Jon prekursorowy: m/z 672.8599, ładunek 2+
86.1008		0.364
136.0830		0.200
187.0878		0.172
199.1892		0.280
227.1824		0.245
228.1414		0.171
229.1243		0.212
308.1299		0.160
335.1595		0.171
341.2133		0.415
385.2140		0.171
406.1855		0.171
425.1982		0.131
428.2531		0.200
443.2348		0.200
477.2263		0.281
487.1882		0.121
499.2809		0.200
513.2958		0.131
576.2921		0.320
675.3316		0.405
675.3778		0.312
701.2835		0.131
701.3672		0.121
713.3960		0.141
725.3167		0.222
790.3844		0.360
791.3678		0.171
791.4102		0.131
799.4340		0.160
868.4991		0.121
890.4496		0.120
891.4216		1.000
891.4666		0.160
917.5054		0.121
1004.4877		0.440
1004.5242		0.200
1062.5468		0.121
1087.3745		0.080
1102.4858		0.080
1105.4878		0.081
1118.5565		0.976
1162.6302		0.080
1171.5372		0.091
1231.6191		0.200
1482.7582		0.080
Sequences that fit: {"ILNITDVVAAC[Carbamidomethyl]R": 0.99}
Modified residues: carbamidomethylation on C11
Precursor error: -13.3 ppm
Share of listed intensity explained: 37%
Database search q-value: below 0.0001
Protein match: Nipped-B-like protein (NIPBL, Q6KC79)
Location: 1930-1941
Observed mass: 1343.705 Da
Order not shown by the fragments: D6-V7, A10-R12
Fragment ions:
| m/z | ion |
|---|---|
| 406.1855 | y3 |
| 477.2263 | y4 |
| 576.2921 | y5 |
| 790.3844 | y7 |
| 891.4216 | y8 |
| 1004.5242 | y9 |
| 1118.5565 | y10 |
| 341.2133 | b3 |
| 868.4991 | b8 |

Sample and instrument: Sample species: Homo sapiens. Deep one-shot shotgun proteome profiling of a human induced pluripotent stem cell line using a two-meter monolithic silica C18 capillary column without prefractionation. Measurements were done in triplicate to build a customized protein database; there are no experimental groups. Proteins were cut into peptides with trypsin. Data acquired on TripleTOF 5600.